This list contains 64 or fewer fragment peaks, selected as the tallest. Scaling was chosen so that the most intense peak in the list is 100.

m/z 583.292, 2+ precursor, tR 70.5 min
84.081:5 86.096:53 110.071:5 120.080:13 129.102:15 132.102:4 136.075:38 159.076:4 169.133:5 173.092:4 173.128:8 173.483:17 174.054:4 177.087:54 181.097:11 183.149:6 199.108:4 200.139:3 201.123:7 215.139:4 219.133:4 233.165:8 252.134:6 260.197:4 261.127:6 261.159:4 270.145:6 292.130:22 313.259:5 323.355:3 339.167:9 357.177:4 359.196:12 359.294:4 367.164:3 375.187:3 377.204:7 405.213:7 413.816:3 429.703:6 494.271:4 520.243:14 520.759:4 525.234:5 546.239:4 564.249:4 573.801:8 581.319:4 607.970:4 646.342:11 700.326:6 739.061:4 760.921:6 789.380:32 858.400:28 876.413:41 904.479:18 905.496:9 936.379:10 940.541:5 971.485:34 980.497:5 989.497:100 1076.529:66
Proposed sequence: YQLDPTASISA
Posterior probability: 0.99
Calculated monoisotopic mass: 1164.5663 Da
Backbone bonds with an ion: 7 of 10
Protein match: Non-selective voltage-gated ion channel VDAC2 (VDAC2, P45880)
Fragment ions: 86.096 is L/I immonium | 136.075 is Y immonium | 159.076 is y2-H2O | 173.092 is int. TA | 173.128 is int. SI-CO | 177.087 is y2 | 181.097 is int. PT-H2O | 199.108 is int. PT | 201.123 is int. SI | 252.134 is int. PTA-H2O | 270.145 is int. PTA | 292.130 is b2 | 357.177 is int. QLD | 359.196 is y4-H2O | 377.204 is y4 | 405.213 is b3 | 520.243 is b4 | 646.342 is y7 | 700.326 is b6-H2O | 789.380 is b7 | 858.400 is b8-H2O | 876.413 is b8 | 971.485 is b9-H2O | 989.497 is b9 | 1076.529 is b10

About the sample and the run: The analysed material came from Homo sapiens. Experimental condition: run type: fraction series; strain: SK-N-MC expressing HLA-A*02:01; material: cells; health: Ewing sarcoma; treatment: untreated; extract: HLA class I peptides (bb7.2 immunoprecipitation); fraction: 8. The peptides were measured without protease digestion. Acquisition was done on Orbitrap Fusion.